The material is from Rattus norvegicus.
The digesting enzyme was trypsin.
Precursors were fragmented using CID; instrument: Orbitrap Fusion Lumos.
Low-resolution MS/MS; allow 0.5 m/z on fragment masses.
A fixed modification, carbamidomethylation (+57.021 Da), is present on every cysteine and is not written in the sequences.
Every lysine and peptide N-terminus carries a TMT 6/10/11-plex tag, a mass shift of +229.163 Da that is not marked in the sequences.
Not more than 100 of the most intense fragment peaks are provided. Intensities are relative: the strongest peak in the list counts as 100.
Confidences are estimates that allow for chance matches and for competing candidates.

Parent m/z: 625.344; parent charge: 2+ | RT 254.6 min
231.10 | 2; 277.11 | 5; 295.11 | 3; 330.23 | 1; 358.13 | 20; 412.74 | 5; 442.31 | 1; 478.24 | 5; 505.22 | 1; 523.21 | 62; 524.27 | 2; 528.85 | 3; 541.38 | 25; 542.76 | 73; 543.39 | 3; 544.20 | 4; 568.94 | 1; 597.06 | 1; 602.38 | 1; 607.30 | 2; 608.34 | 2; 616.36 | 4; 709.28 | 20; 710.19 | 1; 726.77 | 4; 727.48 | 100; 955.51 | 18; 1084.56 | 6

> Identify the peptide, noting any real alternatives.
VLVWPMEF
Est. probability: 99%

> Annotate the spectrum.
277.11	y2-H2O+
295.11	y2+
442.31	b2+
505.22	y4-H2O+
523.21	y4+
524.27	y4+ iso1
541.38	b3+
616.36	precursor-H2O++
709.28	y5+
710.19	y5+ iso1
727.48	b4+
955.51	b6+
1084.56	b7+

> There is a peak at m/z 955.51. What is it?
m/z 955.51 represents b6+, namely the first 6 residues (VLVWPM), charge 1+.

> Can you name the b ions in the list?
b2, b3, b4, b6 and b7.

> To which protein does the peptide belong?
UDP-glucuronosyltransferase 2B17 (Ugt2b17, P08542), residues 26 to 33 (not unique: other genes encoding it, 5).

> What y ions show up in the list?
y2, y4 and y5.